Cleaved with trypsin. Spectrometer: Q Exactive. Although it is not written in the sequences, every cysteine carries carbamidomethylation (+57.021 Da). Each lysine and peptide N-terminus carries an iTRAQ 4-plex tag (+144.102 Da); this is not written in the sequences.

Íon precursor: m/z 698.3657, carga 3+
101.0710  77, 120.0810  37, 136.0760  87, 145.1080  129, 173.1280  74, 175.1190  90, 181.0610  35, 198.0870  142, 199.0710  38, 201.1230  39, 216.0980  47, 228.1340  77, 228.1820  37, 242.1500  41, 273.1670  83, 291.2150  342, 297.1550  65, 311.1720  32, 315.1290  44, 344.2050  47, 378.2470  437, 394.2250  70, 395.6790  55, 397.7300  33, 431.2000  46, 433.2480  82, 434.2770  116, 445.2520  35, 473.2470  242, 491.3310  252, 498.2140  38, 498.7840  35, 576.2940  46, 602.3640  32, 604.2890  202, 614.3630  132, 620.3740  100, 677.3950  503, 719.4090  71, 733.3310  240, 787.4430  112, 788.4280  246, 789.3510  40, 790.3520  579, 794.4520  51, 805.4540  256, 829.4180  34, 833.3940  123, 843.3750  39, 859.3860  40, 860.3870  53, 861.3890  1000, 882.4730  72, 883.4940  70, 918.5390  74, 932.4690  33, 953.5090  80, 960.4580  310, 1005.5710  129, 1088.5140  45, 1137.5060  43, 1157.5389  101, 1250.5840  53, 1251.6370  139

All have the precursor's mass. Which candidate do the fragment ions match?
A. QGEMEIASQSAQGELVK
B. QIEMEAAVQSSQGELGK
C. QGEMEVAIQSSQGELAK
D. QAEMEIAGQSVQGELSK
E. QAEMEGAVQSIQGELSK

(E)
Matches among the b and y ions: 2 for A, 2 for B, 2 for C, 11 for D and 17 for E.

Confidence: 0.99
Peak assignments:
* 861.3890 = b7
* 790.3520 = b6
* 677.3950 = y5
* 378.2470 = y2
* 291.2150 = y1
* 960.4580 = b8
* 805.4540 = y6
* 491.3310 = y3
* 788.4280 = y6-NH3
* 473.2470 = b3
* 733.3310 = b5
* 604.2890 = b4
* 198.0870 = int. QS-H2O
* 145.1080 = tag ion
* 1005.5710 = y8
* 833.3940 = a7
* 787.4430 = y6-H2O
* 1157.5389 = b10-H2O
* 620.3740 = y4
* 273.1670 = b1
* 228.1340 = int. VQ
* 101.0710 = imm. Q
* 173.1280 = int. SI-CO
* 918.5390 = y7
* 394.2250 = y6-H2O(2+)
* 216.0980 = int. QS
* 344.2050 = b2
* 576.2940 = a4
* 1088.5140 = b9
* 315.1290 = int. QGE
* 242.1500 = int. IQ
* 843.3750 = b7-H2O
* 201.1230 = int. SI
* 445.2520 = a3
* 932.4690 = a8
* 602.3640 = y4-H2O